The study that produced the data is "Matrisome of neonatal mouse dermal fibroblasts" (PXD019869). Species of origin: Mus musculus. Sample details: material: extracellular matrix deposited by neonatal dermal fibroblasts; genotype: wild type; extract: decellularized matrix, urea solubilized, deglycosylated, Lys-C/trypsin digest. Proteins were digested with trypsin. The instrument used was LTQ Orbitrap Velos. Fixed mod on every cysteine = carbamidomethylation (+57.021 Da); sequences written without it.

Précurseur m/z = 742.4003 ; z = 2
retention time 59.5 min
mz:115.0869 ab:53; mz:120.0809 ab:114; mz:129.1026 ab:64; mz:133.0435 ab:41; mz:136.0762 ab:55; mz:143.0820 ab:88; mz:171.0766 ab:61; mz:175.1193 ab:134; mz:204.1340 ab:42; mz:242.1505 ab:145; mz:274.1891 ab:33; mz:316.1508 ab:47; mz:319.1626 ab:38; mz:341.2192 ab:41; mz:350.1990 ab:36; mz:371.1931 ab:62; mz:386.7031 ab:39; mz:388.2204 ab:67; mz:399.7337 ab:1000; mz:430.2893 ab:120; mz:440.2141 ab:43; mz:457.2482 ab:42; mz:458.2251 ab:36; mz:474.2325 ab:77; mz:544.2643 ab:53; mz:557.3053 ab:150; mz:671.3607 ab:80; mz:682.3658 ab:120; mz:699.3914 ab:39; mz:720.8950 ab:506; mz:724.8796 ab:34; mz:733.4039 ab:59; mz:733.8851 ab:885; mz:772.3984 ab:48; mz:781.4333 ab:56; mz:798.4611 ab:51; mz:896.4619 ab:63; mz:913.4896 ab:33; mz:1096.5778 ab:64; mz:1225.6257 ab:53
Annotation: a1 = 115.09 | b1 = 143.08 | y1 = 175.12 | b2 = 242.15 | y2 = 274.19 | int. VES = 316.15 | y6^2 = 350.20 | b3 = 371.19 | y7^2 = 399.73 | y3 = 430.29 | b4-H2O = 440.21 | y8^2 = 457.25 | b4 = 458.23 | y10^2 = 557.31 | y12^2 = 671.36 | y6-NH3 = 682.37 | y6 = 699.39 | precursor-NH3^2 = 733.89 | y7-NH3 = 781.43 | y7 = 798.46 | y8-NH3 = 896.46 | y8 = 913.49 | y10-NH3 = 1096.58 | y11-NH3 = 1225.63
Assignment: [+43.0058]-VVESLDVGPDRVR, probability 90%
Monoisotopic mass: 1482.7791 Da; Mass error: +4.7 ppm; Backbone bonds with an ion: 10 of 12; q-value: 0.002; From protein: Collagen alpha-3(VI) chain (Col6a3, E9PWQ3); Residues: 1051-1063; Taxon: Mus musculus; Order not shown by the fragments: G8-D10